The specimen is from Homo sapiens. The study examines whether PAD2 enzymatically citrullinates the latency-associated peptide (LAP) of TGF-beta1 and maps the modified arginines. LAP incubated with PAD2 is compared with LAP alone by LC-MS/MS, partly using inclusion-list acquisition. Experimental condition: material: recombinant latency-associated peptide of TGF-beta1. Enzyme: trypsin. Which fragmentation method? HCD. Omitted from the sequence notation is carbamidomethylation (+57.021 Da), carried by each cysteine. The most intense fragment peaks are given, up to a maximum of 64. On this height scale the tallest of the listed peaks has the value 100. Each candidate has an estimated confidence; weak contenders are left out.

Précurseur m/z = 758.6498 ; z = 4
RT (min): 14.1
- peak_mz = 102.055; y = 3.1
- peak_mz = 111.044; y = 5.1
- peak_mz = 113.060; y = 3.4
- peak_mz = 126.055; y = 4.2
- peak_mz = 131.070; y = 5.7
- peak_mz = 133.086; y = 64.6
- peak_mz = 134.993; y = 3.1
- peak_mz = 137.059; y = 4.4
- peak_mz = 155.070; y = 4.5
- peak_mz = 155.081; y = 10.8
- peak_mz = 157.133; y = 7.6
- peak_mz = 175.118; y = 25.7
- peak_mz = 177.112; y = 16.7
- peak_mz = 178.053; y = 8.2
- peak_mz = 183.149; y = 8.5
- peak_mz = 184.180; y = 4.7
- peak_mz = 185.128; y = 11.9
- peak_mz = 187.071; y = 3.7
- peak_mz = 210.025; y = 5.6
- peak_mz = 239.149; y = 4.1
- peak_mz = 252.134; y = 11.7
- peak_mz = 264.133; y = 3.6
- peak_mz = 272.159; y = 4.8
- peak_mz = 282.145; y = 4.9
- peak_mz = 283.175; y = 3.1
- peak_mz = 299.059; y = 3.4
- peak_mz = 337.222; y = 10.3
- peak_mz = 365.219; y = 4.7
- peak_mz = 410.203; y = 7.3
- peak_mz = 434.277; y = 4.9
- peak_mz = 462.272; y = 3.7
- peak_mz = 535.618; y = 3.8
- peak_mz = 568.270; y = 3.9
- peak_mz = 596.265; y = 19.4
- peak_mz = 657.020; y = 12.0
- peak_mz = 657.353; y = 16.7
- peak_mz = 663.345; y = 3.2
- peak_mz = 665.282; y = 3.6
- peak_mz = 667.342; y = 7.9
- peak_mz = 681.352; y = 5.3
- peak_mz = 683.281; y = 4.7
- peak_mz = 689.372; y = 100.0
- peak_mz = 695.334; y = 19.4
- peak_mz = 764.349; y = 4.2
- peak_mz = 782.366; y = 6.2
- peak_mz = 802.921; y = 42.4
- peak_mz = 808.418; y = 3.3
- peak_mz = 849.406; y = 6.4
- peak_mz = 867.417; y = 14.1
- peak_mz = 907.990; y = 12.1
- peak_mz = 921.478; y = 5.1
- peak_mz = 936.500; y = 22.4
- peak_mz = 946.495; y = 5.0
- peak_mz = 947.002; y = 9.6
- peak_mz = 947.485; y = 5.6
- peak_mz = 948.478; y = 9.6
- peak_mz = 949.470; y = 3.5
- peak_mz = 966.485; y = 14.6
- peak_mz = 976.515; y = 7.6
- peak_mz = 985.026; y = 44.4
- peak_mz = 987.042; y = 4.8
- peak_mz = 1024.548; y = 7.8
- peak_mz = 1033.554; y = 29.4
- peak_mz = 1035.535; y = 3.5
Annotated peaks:
| m/z | ion |
|---|---|
| 175.118 | y1 +R |
| 802.921 | y14++ |
| 535.618 | y14+++ |
| 907.990 | y16++ +PL |
| 936.500 | y17++ +G |
| 985.026 | y18++ +P |
| 657.020 | y18+++ |
| 1033.554 | y19++ +P |
| 689.372 | y19+++ |
| 185.128 | b2 +LA |
| 272.159 | b3 +S |
| 681.352 | b7 |
| 867.417 | b9 +GE |
| 966.485 | b10 +V |
| 976.515 | y18-NH3++ |
| 1024.548 | y19-H2O++ |
| 663.345 | b7-H2O |
| 849.406 | b9-H2O |
| 948.478 | b10-H2O |
| 157.133 | a2 |
| 155.081 | int PG |
| 187.071 | int GE |
| 252.134 | int PPG |
| 264.133 | int SPP-H2O |
| 282.145 | int SPP |
| 365.219 | int PGPL |
| 410.203 | int PPSQ |
| 462.272 | int PPGPL |
| 596.265 | int PPSQGE |
| 102.055 | E immonium |
| 657.353 | y18+++ isotope |
Rank 1: LASPPSQGEVPPGPLPEAVLALYNSTRDR, probability 90%
Modified residues: none
Theoretical neutral mass: 3030.5774 Da
Precursor mass error: -2.4 ppm
Protein match: Transforming growth factor beta-1 proprotein (TGFB1, P01137)
Residues whose order the peaks leave open: L1-A2, P4-Q7, G8-E9, P14-L15, P16-D28